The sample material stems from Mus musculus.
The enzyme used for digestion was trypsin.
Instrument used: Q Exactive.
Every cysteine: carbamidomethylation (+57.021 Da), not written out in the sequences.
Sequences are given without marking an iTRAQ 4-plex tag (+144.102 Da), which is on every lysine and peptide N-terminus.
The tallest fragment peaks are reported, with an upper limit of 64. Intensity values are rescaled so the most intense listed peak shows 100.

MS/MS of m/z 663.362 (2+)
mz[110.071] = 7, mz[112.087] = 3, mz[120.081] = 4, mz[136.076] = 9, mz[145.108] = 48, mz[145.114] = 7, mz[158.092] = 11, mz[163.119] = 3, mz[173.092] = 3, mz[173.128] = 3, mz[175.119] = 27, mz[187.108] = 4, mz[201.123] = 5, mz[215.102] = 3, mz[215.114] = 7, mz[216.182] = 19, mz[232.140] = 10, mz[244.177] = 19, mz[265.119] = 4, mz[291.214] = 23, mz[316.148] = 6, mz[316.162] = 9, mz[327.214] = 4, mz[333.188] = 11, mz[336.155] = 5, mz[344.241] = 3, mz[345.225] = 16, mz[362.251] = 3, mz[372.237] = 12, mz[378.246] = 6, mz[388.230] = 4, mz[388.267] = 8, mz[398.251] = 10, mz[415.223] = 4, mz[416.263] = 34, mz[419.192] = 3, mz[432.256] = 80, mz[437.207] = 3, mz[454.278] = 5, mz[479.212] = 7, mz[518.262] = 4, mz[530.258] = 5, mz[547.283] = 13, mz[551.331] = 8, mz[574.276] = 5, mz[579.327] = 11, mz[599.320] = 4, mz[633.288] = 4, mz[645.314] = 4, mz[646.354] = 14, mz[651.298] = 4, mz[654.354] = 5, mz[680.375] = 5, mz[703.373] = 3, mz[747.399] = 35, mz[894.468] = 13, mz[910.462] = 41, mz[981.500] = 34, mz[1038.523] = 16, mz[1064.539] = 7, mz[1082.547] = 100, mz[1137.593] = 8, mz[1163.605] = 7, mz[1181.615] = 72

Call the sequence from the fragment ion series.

The precursor ion at m/z 663.362 carries charge 2+, so its neutral mass is 1324.709 Da.

y series read C-terminus first; origin at water plus a proton (19.018):
y1 175.119: +156.101 = R
y2 232.140: +57.021 = G
y3 333.188: +101.048 = T
y4 432.256: +99.068 = V
y5 547.283: +115.027 = D
y6 646.354: +99.071 = V
y7 747.399: +101.045 = T
y8 910.462: +163.063 = Y
y9 981.500: +71.038 = A
y10 1082.547: +101.047 = T
MH+ exceeds the last y ion by 243.17, corresponding to V with the terminal +144.10

Reading the b ions from the N-terminus, with a proton (1.007) as the start:
b1 244.177: +243.170 = V with the terminal +144.10
b2 345.225: +101.048 = T
b3 416.263: +71.038 = A
b4 579.327: +163.064 = Y
b5 680.375: +101.048 = T
b7 894.468: +214.093 = a gap that could be D + V

Peptide matched to the spectrum: VTAYTVDVTGR, computed mass 1324.711 Da.

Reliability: very strong
Identified fragments:
- y1, 175.119
- y2, 232.140
- y3, 333.188
- y4, 432.256
- y5, 547.283
- y6, 646.354
- y7, 747.399
- y8, 910.462
- y9, 981.500
- y10, 1082.547
- b1, 244.177
- b2, 345.225
- b3, 416.263
- b4, 579.327
- b5, 680.375
- b7, 894.468
- y1-NH3, 158.092
- y2-NH3, 215.114
- y3-NH3, 316.162
- y5-NH3, 530.258
- y10-H2O, 1064.539
- b2-H2O, 327.214
- b3-H2O, 398.251
- a1, 216.182
- a3, 388.267
- a4, 551.331
- precursor-H2O^2, 654.354
- int. TA, 173.092
- int. TV-CO, 173.128
- int. VD-CO, 187.108
- int. TV, 201.123
- int. VD, 215.102
- int. YT, 265.119
- int. TVD, 316.148
- int. TAY, 336.155
- int. YTVD, 479.212
- immonium R-NH3, 112.087
- immonium Y, 136.076
- tag ion, 145.108